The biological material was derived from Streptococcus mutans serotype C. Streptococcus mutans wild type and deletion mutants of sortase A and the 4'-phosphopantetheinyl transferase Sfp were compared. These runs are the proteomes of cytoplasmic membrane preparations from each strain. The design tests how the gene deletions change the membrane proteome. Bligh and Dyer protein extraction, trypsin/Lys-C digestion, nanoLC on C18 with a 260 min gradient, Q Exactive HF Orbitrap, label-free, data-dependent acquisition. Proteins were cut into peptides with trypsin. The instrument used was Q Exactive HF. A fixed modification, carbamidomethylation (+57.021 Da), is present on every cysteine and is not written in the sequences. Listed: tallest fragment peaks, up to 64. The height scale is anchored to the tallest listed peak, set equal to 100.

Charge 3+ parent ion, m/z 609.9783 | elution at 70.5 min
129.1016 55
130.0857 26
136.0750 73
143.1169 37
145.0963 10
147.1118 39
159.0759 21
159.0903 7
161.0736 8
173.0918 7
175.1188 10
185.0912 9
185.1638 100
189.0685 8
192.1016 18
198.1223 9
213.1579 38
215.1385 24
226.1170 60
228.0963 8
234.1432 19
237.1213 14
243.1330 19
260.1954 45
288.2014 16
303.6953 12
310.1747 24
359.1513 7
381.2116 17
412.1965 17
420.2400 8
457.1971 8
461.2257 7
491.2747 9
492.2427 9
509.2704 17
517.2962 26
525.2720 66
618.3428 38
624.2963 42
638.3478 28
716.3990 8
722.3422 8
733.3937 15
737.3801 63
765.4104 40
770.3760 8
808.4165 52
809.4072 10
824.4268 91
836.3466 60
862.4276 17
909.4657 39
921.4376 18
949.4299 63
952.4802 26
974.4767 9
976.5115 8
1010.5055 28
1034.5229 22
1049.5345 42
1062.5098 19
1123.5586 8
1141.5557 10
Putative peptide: LVSASTGAMTTALDQAYK
Match probability: 0.99
PTMs: none | Explained intensity: 38% | Backbone bonds with an ion: 11 of 17 | Residues the ladder does not order: L1-V2, S3-A8
Peak annotations:
129.1016 55 y1-H2O
130.0857 26 y1-NH3
136.0750 73 imm. Y
143.1169 37 n/a
145.0963 10 n/a
147.1118 39 y1
159.0759 21 n/a
159.0903 7 n/a
161.0736 8 n/a
173.0918 7 n/a
175.1188 10 n/a
185.0912 9 n/a
185.1638 100 a2
189.0685 8 n/a
192.1016 18 n/a
198.1223 9 n/a
213.1579 38 b2
215.1385 24 n/a
226.1170 60 n/a
228.0963 8 n/a
234.1432 19 n/a
237.1213 14 n/a
243.1330 19 n/a
260.1954 45 n/a
288.2014 16 n/a
303.6953 12 n/a
310.1747 24 y2
359.1513 7 n/a
381.2116 17 y3
412.1965 17 n/a
420.2400 8 n/a
457.1971 8 n/a
461.2257 7 n/a
491.2747 9 n/a
492.2427 9 y4-NH3
509.2704 17 y4
517.2962 26 n/a
525.2720 66 n/a
618.3428 38 n/a
624.2963 42 y5
638.3478 28 n/a
716.3990 8 n/a
722.3422 8 n/a
733.3937 15 n/a
737.3801 63 y6
765.4104 40 n/a
770.3760 8 n/a
808.4165 52 y7
809.4072 10 n/a
824.4268 91 n/a
836.3466 60 n/a
862.4276 17 n/a
909.4657 39 y8
921.4376 18 n/a
949.4299 63 n/a
952.4802 26 n/a
974.4767 9 n/a
976.5115 8 n/a
1010.5055 28 y9
1034.5229 22 n/a
1049.5345 42 n/a
1062.5098 19 n/a
1123.5586 8 n/a
1141.5557 10 y10